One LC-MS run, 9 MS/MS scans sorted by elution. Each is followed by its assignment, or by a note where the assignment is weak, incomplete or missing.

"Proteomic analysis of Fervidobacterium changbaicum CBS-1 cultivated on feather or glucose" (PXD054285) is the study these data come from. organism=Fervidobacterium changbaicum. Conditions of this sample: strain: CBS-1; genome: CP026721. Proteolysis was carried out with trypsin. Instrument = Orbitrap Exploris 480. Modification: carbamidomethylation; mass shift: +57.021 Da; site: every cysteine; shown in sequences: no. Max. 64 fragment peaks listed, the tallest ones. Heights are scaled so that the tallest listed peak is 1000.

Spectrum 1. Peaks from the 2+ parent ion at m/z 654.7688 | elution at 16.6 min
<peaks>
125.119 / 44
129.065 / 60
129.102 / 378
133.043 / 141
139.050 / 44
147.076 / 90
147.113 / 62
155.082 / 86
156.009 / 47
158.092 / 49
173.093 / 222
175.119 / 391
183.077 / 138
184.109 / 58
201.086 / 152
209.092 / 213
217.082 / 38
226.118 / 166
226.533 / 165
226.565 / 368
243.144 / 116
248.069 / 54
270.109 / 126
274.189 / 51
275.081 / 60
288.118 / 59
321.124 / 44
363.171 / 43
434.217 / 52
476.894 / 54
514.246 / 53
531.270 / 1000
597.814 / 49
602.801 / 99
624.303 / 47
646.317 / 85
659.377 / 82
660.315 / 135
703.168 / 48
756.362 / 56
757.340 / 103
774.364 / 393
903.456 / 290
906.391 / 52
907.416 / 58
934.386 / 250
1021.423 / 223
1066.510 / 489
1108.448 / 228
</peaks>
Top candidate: no reliable match

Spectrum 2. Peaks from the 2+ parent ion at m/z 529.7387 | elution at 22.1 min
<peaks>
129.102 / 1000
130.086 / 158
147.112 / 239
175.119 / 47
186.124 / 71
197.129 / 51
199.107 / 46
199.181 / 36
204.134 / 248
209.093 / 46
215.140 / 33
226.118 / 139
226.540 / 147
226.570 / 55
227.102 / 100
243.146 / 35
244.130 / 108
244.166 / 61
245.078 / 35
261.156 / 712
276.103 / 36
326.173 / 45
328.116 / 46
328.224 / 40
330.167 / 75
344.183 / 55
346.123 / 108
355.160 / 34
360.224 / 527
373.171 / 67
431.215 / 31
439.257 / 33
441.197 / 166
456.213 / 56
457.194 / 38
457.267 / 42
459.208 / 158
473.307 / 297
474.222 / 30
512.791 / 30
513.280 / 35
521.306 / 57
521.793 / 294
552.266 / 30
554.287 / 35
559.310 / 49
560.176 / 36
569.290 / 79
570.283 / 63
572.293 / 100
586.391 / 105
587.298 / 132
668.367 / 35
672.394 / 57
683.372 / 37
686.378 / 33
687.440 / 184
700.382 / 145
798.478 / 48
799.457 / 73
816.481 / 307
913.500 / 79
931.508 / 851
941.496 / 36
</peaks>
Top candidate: not identified
Some peaks fit a peptide that may have been co-isolated: KDETIIVGGK (2+, m/z 530.31): y1 at 147.112; y2 at 204.134; b2 at 244.130; y3 at 261.156; y4 at 360.224; b3 at 373.171; y5 at 473.307; b4 at 474.222; y6 at 586.391; y7 at 687.440; b6 at 700.382; b7 at 799.457; y8 at 816.481; b9 at 913.500; y9 at 931.508

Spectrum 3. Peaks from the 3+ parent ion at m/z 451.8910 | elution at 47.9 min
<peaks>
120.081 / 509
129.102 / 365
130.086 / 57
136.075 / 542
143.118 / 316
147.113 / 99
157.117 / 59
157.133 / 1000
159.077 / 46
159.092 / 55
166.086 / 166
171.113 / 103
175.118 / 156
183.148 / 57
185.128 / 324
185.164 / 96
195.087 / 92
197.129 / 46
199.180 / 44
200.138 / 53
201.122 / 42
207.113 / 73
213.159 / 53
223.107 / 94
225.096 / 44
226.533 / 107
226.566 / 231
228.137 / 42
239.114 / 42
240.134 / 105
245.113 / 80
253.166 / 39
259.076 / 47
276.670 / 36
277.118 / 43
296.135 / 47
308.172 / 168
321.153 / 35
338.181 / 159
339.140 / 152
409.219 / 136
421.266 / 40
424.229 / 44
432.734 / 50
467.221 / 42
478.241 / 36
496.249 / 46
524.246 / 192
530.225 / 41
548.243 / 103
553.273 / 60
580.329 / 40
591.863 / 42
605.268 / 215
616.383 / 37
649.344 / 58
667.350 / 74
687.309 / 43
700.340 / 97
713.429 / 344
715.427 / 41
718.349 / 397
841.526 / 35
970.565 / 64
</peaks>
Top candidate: IRYFSYGEYR, fairly confident, 95%
Calculated mass: 1352.6513 Da
Ions assigned: imm(F) at 120.081; imm(Y) at 136.075; y1 at 175.118; b2-NH3 at 253.166; y2-NH3 at 321.153; y2 at 338.181; y3 at 467.221; y4 at 524.246; b4 at 580.329; b5-H2O at 649.344; b5 at 667.350; y5 at 687.309

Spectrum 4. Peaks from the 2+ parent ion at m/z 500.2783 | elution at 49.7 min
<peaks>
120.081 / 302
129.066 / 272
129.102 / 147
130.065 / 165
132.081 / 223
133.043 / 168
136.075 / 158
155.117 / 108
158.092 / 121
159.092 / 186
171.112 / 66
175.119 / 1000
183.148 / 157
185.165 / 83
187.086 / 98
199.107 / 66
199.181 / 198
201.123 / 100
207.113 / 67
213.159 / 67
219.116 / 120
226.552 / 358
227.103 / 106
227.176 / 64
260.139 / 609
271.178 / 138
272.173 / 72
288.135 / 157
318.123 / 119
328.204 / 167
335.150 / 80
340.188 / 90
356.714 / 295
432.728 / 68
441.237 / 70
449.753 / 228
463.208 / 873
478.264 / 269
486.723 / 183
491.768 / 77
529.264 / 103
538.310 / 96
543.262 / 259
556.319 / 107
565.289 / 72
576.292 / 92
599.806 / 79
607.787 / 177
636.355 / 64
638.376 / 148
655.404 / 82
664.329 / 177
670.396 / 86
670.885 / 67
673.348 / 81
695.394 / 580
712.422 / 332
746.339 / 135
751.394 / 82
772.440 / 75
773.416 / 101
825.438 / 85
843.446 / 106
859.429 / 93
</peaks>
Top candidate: unidentified

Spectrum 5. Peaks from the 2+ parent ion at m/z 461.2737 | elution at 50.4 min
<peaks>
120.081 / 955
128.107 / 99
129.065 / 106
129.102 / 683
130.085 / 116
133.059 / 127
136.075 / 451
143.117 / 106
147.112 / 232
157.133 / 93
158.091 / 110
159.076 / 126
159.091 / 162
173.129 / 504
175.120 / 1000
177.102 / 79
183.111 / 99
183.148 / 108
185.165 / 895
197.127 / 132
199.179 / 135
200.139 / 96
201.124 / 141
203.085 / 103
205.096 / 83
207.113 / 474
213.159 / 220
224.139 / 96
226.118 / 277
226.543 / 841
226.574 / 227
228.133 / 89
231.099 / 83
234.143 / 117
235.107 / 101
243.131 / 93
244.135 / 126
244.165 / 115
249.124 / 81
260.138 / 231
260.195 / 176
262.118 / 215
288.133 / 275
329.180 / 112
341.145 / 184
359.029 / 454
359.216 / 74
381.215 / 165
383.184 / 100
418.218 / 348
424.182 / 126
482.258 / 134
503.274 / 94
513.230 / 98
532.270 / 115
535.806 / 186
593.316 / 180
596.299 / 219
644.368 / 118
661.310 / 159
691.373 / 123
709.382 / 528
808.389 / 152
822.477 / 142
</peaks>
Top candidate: VIKAEFSK, leaning, 65%
Ions assigned: imm(F) at 120.081; y1-H2O at 129.102; y1-NH3 at 130.085; y1 at 147.112; a2 at 185.165; b2 at 213.159; y2 at 234.143; internal KAE at 329.180; y3 at 381.215; y6-H2O at 691.373; y6 at 709.382; y7 at 822.477

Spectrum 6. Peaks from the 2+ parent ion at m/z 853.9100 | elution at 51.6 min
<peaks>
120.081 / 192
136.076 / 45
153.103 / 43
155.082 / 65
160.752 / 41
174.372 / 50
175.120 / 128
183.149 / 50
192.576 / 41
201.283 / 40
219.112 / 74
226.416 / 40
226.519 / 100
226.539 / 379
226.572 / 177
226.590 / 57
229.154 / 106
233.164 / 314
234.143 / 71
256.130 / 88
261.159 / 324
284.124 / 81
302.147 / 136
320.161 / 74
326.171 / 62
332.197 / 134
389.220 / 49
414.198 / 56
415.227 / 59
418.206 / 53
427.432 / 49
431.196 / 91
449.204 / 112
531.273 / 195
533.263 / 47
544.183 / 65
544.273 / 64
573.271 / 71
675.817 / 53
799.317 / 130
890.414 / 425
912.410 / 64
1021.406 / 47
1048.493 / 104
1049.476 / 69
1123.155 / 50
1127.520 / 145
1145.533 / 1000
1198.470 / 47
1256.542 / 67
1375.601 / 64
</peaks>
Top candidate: IFATEPGTPSEDDISK, fairly confident, 90%
Calculated mass: 1705.8047 Da
Ions assigned: imm(F) at 120.081; internal PG at 155.082; internal FA at 219.112; a2 at 233.164; y2 at 234.143; internal PGT at 256.130; b2 at 261.159; internal EPG at 284.124; internal FAT at 320.161; b3 at 332.197; b4-H2O at 415.227; internal FATE at 449.204; b5-H2O at 544.273; y11++ at 573.271; y8 at 890.414; y10 at 1048.493; y11-H2O at 1127.520; y11 at 1145.533; y12-H2O at 1256.542; y13 at 1375.601

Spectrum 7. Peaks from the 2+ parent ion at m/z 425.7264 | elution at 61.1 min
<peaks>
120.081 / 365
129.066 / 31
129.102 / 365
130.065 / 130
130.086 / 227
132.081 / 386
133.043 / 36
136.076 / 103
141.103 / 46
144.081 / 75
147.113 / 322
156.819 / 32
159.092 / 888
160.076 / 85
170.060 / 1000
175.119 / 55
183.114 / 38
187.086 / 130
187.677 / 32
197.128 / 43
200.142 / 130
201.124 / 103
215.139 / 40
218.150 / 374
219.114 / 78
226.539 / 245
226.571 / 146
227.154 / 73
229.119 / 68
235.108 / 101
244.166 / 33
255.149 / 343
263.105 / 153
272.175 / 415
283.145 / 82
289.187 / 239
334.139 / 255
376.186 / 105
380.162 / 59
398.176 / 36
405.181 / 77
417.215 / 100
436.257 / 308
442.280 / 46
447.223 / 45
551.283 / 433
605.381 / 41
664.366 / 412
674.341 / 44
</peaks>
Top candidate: WIDFAAK, confident, 99%
Calculated mass: 849.4385 Da
Ions assigned: imm(F) at 120.081; y1-H2O at 129.102; y1-NH3 at 130.086; y1 at 147.113; imm(W) at 159.092; y2-NH3 at 201.124; y2 at 218.150; internal FA at 219.114; internal ID at 229.119; a2 at 272.175; y3 at 289.187; internal DFA at 334.139; internal IDF at 376.186; parent-NH3++ at 417.215; y4 at 436.257; internal IDFA at 447.223; y5 at 551.283; y6 at 664.366

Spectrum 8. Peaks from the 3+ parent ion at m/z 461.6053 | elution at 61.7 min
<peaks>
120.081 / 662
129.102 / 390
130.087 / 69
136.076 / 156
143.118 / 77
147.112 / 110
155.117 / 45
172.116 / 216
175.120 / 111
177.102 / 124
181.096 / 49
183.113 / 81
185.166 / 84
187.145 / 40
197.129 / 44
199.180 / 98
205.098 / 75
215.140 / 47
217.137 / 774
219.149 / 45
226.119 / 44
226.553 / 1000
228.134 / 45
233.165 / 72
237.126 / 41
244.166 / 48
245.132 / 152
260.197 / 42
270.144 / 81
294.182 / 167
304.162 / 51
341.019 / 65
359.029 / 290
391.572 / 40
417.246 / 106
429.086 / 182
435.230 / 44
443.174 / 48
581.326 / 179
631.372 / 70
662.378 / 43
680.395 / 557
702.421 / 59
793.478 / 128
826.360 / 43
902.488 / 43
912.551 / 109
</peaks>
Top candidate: LNDKPLATILER, fairly confident, 90%
Calculated mass: 1381.7929 Da
Ions assigned: y1 at 175.120; b2 at 228.134; y2 at 304.162; y3 at 417.246; y5 at 631.372; y6 at 702.421; y8 at 912.551

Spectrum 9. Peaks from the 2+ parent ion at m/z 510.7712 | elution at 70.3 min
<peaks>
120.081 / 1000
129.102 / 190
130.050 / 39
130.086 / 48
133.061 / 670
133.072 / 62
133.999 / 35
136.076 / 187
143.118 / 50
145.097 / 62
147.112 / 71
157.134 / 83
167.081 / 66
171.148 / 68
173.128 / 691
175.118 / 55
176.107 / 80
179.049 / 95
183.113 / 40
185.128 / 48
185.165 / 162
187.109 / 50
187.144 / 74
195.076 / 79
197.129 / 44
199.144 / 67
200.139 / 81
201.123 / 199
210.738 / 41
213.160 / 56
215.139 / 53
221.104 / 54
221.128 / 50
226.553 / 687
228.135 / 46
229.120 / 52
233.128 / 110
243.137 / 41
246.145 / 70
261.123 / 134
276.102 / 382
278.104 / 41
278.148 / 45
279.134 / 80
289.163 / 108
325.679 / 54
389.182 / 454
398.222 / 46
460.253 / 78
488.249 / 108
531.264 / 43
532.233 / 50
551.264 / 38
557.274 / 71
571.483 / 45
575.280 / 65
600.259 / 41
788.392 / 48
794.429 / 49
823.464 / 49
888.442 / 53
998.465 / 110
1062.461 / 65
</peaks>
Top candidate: unidentified